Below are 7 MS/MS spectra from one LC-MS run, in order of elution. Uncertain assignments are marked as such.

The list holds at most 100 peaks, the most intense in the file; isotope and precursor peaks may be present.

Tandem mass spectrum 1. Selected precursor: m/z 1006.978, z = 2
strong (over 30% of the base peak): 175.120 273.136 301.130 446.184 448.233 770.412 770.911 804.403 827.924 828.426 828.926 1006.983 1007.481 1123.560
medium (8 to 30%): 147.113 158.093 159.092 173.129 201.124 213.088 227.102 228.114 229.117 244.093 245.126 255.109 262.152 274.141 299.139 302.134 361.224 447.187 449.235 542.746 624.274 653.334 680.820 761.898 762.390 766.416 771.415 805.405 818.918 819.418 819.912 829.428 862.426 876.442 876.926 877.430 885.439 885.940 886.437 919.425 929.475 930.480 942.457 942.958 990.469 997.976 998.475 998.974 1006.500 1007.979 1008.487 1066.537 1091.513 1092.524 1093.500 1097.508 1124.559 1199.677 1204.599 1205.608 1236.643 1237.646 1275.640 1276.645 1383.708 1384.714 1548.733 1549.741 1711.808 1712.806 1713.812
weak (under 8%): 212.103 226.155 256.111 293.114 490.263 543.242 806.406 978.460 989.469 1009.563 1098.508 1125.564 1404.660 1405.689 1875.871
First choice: HYYGSEALTADLQDWSR picked at isotope +1 (very strong)
PTMs: none
Molecular formula: C89H126N24O30
Explained intensity: 40%
Bond coverage: 11 of 16
From protein: Corticosteroid-binding globulin (SERPINA6, H0W8T6)
Ion assignments: 273.136 a2+ | 301.130 b2+ | 446.184 b3-H2O+ | 804.403 y6+ | 175.120 y1+ | 448.233 y3+ | 1711.808 y15+ | 1712.806 y15+ iso1 | 805.405 y6+ iso1 | 1091.513 y9+ | 447.187 b3-H2O+ iso1 | 1548.733 y14+ | 1713.812 y15+ iso2 | 1549.741 y14+ iso1 | 1275.640 y11+ | 449.235 y3+ iso1 | 302.134 b2+ iso1 | 990.469 y8+ | 274.141 a2+ iso1 | 158.093 y1-NH3+ | 1092.524 y9+ iso1 | 201.124 int(DL-CO) | 245.126 y2-NH3+ | 919.425 y7+ | 1276.645 y11+ iso1 | 262.152 y2+ | 1204.599 y10+ | 1205.608 y10+ iso1 | 1093.500 b10+ | 229.117 int(DL) | 159.092 imm(W) | 244.093 int(QD) | 806.406 y6+ iso2

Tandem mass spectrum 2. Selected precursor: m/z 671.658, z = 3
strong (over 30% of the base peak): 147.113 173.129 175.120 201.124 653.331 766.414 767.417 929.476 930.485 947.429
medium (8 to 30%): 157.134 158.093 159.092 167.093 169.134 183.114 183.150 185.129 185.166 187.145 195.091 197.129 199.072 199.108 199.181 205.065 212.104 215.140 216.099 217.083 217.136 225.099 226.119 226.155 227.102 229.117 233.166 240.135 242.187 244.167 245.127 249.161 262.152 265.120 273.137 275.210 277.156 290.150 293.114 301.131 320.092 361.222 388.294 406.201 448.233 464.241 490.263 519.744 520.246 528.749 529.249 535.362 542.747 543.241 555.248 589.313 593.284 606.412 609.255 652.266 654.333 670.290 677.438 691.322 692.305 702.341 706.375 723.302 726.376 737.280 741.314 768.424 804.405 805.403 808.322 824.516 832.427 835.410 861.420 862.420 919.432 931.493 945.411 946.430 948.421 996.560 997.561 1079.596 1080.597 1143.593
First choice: ENN(+0.98)DRFIGHYLYEVSR (moderate) or EN(+0.98)NDRFIGHYLYEVSR (very weak)
From protein: Albumin (ALB, Q6WDN9)
Ion assignments for the first candidate: 766.414 y6+ | 653.331 y5+ | 175.120 y1+ | 929.476 y7+ | 767.417 y6+ iso1 | 947.429 b8+ | 930.485 y7+ iso1 | 654.333 y5+ iso1 | 361.222 y3+ | 245.127 y2-NH3+ | 490.263 y4+ | 158.093 y1-NH3+ | 919.432 a8+ | 542.747 b9++ | 262.152 y2+ | 931.493 y7+ iso2 | 216.099 a2+ | 768.424 y6+ iso2 | 406.201 int(LYE)

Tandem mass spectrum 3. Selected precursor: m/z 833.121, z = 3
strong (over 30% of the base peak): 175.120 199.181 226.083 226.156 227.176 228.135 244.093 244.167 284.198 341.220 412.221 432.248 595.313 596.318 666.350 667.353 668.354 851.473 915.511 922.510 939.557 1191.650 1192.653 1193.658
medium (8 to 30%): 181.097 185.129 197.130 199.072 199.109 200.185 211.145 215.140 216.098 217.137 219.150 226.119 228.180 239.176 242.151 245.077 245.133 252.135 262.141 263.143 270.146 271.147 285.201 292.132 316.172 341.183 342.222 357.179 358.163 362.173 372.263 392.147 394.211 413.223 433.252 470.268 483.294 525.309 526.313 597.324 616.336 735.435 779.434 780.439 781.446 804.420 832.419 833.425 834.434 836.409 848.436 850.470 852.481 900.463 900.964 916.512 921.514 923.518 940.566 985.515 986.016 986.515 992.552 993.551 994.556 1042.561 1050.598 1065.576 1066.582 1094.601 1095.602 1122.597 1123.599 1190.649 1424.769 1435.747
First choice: VALMLGIGTEGPHVGLVQASE(+57.02)HPK (very weak)
Ion assignments: 284.198 b3+ | 244.167 y2+ | 922.510 b19++ | 226.156 y2-H2O+ | 1122.597 y10+ | 1065.576 y9+ | 986.016 y19++ iso1 | 1123.599 y10+ iso1 | 900.463 y17++ | 985.515 y19++ | 1066.582 y9+ iso1 | 900.964 y17++ iso1 | 986.515 y19++ iso2 | 1042.561 b11+ | 285.201 b3+ iso1

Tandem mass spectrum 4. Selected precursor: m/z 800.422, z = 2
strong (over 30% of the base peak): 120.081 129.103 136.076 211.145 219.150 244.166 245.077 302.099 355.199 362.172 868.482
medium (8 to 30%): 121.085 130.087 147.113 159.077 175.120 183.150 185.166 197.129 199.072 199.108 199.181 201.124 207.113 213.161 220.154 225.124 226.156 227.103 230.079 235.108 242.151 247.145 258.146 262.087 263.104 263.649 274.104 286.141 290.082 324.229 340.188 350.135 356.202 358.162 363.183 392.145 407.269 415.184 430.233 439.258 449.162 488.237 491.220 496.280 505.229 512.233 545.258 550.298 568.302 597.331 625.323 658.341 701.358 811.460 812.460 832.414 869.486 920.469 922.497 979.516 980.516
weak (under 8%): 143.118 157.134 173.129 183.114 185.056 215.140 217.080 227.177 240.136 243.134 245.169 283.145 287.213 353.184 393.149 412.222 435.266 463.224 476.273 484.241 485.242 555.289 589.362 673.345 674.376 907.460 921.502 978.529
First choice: VFDELQPLIDE(+57.02)PK (moderate)
Ion assignments: 120.081 imm(F) | 244.166 y2+ | 219.150 a2+ | 868.482 y7+ | 129.103 y1-H2O+ | 362.172 b3+ | 869.486 y7+ iso1 | 358.162 int(DEL) | 147.113 y1+ | 247.145 b2+ | 545.258 y4+ | 392.145 int(FDE) | 439.258 int(PLID) | 226.156 y2-H2O+ | 979.516 y8-NH3+ | 415.184 int(IDE(+57.02)) | 625.323 int(PLIDE(+57.02)) | 130.087 y1-NH3+ | 658.341 y5+ | 505.229 int(FDEL) | 324.229 int(PLI) | 980.516 y8-NH3+ iso1 | 430.233 y3+ | 491.220 b4+ | 220.154 a2+ iso1 | 121.085 imm(F) iso1 | 512.233 int(IDE(+57.02)P) | 412.222 y3-H2O+ | 463.224 a4+ | 245.169 y2+ iso1 | 393.149 int(FDE) iso1 | 978.529 y8-H2O+

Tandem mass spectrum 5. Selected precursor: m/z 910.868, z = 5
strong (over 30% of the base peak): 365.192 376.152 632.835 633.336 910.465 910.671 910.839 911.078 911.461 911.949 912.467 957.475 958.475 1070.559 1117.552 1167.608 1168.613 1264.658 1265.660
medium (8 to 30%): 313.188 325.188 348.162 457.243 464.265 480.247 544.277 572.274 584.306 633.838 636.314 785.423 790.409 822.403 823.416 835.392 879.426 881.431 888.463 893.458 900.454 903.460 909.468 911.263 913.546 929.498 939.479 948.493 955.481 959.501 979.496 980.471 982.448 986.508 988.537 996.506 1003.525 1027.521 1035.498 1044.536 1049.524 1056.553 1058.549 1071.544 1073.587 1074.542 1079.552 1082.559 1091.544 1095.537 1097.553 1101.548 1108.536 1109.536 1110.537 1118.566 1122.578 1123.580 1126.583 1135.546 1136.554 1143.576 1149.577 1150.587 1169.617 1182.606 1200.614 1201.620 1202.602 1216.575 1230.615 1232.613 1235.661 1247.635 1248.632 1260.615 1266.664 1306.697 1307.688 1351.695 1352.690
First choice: INHVGDWGTQFGMLIAHLQDKFPDYLTVSPPIGDLQSFYK picked at isotope +2 (strong)
PTMs: none
Molecular formula: C212H311N51O59S
Explained intensity: 51%
Bond coverage: 19 of 39
From protein: Arginine--tRNA ligase, cytoplasmic (RARS1, H0V9Z5)
Ion assignments: 632.835 y11++ | 957.475 y8+ | 633.336 y11++ iso1 | 1167.608 y10+ | 1168.613 y10+ iso1 | 1265.660 y11+ iso1 | 910.465 precursor^5 | 958.475 y8+ iso1 | 365.192 b3+ | 1264.658 y11+ | 910.671 precursor^5 iso1 | 1070.559 y9+ | 1117.552 b20++ | 376.152 int(PDY) | 633.838 y11++ iso2 | 544.277 y4+ | 636.314 b6+ | 1169.617 y10+ iso2 | 785.423 y6+ | 1266.664 y11+ iso2 | 900.454 y7+ | 480.247 int(PPIGD) | 1109.536 b10+ iso1 | 822.403 b7+ | 879.426 b8+ | 584.306 y10++ | 1351.695 y12+ | 980.471 b9+ | 1352.690 y12+ iso1 | 464.265 b4+ | 1095.537 b29+++ | 1150.587 y10-NH3+ | 1247.635 y11-NH3+ | 1110.537 b10+ iso2 | 348.162 b3-NH3+ | 1248.632 y11-NH3+ iso1 | 939.479 b17++ | 457.243 y3+ | 1149.577 y10-H2O+ | 1079.552 y28+++ | 1108.536 b10+

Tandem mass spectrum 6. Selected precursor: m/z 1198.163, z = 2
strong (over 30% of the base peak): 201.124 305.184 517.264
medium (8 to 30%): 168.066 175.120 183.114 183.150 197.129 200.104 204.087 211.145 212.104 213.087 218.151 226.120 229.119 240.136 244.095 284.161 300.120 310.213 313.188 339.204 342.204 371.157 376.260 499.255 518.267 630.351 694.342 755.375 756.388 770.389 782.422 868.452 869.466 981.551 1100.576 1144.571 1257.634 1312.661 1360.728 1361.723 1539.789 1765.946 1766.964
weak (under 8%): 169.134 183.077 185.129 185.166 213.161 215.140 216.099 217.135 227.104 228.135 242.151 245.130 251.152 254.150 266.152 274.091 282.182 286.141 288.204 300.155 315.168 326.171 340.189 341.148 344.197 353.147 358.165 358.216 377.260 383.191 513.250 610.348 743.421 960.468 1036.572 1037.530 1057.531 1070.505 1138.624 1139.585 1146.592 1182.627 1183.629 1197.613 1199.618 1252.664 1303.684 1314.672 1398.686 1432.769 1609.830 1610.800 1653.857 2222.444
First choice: DILATN(+0.98)GVIHFIDELLIPDSAK (moderate)
Ion assignments: 517.264 y5+ | 201.124 a2+ | 305.184 y3+ | 518.267 y5+ iso1 | 229.119 b2+ | 342.204 b3+ | 1360.728 y12+ | 300.120 int(PDS) | 630.351 y6+ | 1539.789 b14+ | 371.157 int(PDSA) | 499.255 y5-H2O+ | 1361.723 y12+ iso1 | 218.151 y2+ | 1765.946 b16+ | 1766.964 b16+ iso1 | 1100.576 y10+ | 770.389 b14++ | 1182.627 b11+ | 1183.629 b11+ iso1 | 358.165 int(IDE) | 326.171 int(IPD) | 743.421 y7+ | 1037.530 b19-NH3++ | 513.250 int(HFID)

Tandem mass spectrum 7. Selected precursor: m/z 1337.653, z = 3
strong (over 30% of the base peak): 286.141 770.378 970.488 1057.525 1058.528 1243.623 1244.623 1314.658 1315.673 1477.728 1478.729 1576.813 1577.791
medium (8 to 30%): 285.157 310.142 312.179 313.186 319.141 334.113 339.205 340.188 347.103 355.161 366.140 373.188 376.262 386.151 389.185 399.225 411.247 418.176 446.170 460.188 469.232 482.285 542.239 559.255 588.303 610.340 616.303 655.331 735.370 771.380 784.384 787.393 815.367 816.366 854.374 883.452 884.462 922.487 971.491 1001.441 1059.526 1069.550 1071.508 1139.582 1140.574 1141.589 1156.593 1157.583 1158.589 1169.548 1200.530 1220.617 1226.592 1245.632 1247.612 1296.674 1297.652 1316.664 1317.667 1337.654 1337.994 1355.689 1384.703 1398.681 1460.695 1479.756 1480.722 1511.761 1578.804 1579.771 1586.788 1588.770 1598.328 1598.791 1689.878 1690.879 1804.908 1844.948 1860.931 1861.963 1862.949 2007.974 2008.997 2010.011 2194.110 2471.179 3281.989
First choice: EKADVLC(+57.02)PAGC(+57.02)PLEEFSVFGN(+0.98)IVYASVSSIC(+57.02)GAAVHR (very weak) or EKADVLC(+57.02)PAGC(+57.02)PLEEFSVFGNIVYASVSSIC(+57.02)GAAVHR picked at isotope +1 (very weak)
Ion assignments for the first candidate: 1057.525 y10+ | 1477.728 y14+ | 1478.729 y14+ iso1 | 286.141 int(ADV) | 1314.658 y13+ | 1243.623 y12+ | 1244.623 y12+ iso1 | 1058.528 y10+ iso1 | 770.378 y7+ | 970.488 y9+ | 1156.593 y11+ | 469.232 int(PLEE) | 610.340 y6+ | 340.188 int(PLE) | 399.225 int(ADVL) | 1059.526 y10+ iso2 | 2008.997 y19+ | 971.491 y9+ iso1 | 312.179 y2+ | 386.151 int(C(+57.02)PAG) | 883.452 y8+ | 2010.011 y19+ iso1 | 1245.632 y12+ iso2 | 771.380 y7+ iso1 | 1689.878 y16+ | 418.176 int(SIC(+57.02)G) | 1460.695 y14-NH3+ | 482.285 y4+ | 411.247 y3+ | 1804.908 y17+ | 1226.592 y12-NH3+ | 884.462 y8+ iso1 | 616.303 int(PLEEF) | 1690.879 y16+ iso1

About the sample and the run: Species in the dataset: Rattus norvegicus and Cavia porcellus. Experimental condition: run type: fraction series; material: cochlea (whole tissue); health: healthy; extract: SDS-PAGE in-gel trypsin digest; fraction: gel slice 4. Protease used: trypsin. Acquired on Q Exactive with HCD.